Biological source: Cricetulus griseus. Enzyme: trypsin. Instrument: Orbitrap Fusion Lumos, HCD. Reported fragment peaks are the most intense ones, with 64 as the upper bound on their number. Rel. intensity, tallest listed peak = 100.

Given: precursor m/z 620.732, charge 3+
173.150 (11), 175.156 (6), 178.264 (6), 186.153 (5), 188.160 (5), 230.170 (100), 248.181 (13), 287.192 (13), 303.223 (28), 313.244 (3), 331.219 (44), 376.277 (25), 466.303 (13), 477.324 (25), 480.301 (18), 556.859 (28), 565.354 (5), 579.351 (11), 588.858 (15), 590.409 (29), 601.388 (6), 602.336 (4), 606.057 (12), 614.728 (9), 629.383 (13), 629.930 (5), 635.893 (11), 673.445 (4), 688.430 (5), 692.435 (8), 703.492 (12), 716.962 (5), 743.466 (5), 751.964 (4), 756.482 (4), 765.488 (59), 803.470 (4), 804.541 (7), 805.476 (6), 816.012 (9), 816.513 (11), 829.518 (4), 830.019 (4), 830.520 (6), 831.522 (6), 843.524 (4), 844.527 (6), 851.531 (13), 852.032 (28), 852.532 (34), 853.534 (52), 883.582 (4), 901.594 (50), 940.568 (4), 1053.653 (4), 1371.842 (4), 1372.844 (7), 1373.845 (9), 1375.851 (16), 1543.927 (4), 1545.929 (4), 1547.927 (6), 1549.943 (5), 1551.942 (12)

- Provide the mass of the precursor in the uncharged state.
  Taking the proton mass 1.00728 off the m/z and then multiplying by 3 gives 1859.174 Da.

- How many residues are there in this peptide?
  11 residues in total.

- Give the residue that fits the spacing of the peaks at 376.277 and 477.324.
  A difference of 101.047 is observed; it matches threonine (T), residue mass 101.048.

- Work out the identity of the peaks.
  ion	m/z
y1 +K(+229.16)	376.277
y2 +T	477.324
y3 +L	590.409
y4 +I	703.492
y5 +T	804.541
y6 +P	901.594
y7++ +K(+229.16)	629.930
y8++ +S	673.445
y9++ +S	716.962
y10++ +P	765.488
b1 +(+229.16)-T	331.219
b4 +PSS	602.336
b5++ +K(+229.16)	480.301
b7++ +PT	579.351
b8++ +I	635.893
b9++ +L	692.435
y3-NH3++	287.192
y6-H2O	883.582
y10-H2O++	756.482
a1	303.223
p-H2O+++	614.728
internal-PSSK(+229.16)	629.383
intact tag	230.170

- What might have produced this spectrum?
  {"(+229.16)-TPSSK(+229.16)PTILTK(+229.16)": "near certain"}

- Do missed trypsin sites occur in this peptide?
  No site was missed.

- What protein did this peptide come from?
  RRP15-like protein (I79_000094, G3GRE9), residues 206 to 216; the same sequence is also encoded elsewhere (other genes: 2).